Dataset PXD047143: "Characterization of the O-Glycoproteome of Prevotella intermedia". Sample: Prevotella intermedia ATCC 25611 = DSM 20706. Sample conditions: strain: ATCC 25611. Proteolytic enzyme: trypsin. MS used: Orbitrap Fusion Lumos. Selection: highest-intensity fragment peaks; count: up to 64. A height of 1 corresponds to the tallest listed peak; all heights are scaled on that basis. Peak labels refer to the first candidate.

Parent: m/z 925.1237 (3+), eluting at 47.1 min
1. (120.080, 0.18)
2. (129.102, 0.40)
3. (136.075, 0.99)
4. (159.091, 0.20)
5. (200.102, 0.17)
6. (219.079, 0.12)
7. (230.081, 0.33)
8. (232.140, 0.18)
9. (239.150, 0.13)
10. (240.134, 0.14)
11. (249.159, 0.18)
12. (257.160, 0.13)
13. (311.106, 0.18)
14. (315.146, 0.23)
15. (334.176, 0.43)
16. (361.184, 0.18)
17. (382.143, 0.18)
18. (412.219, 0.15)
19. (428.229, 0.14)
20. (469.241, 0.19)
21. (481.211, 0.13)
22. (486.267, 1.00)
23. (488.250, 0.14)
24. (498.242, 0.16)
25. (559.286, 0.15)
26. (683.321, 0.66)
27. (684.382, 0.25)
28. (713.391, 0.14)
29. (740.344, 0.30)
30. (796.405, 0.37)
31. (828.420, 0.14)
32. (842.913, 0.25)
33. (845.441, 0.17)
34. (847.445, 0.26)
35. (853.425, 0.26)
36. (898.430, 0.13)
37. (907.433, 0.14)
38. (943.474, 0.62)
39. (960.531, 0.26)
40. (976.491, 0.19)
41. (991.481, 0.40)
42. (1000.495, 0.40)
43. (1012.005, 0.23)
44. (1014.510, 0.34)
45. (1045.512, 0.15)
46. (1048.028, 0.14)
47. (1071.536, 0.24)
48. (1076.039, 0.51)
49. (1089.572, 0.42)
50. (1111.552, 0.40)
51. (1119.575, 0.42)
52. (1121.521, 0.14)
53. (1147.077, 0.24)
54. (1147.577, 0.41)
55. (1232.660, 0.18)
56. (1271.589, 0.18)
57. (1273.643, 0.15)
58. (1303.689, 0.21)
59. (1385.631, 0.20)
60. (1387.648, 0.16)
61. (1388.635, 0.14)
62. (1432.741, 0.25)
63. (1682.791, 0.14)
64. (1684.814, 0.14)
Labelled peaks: 486.267 is y4, 713.391 is y6, 828.420 is y7, 991.481 is y8, 1119.575 is y9, 1232.660 is y10, 1303.689 is y11, 1432.741 is y12, 845.441 is y15(2+), 976.491 is y17(2+), 1012.005 is y18(2+), 1076.039 is y20(2+), 1111.552 is y21(2+), 1147.077 is y22(2+), 334.176 is b3, 481.211 is b4, 129.102 is y1-18, 257.160 is y2-18, 469.241 is y4-17, 488.250 is b5-64, 559.286 is b6-64, 200.102 is internal AAG, 382.143 is internal YM[+15.9949]A, 120.080 is immonium F, 136.075 is immonium Y, 1147.577 is y22(2+) iso1
Candidates, best first:
1. GLYM[+15.9949]AAGAAFDSGIEAIKYDNLPNQK - confident
Mods: oxidation on M4
Formula: C123H189N31O40S
Monoisotopic mass: 2772.3429 Da
Intensity explained: 48%
Cleavages seen: 15 of 25
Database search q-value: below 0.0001
Precursor neutral mass: 2772.349 Da
Residues whose order the peaks leave open: G1-Y3, G7-A8, F10-D11, S12-I14, N21-L22, P23-K26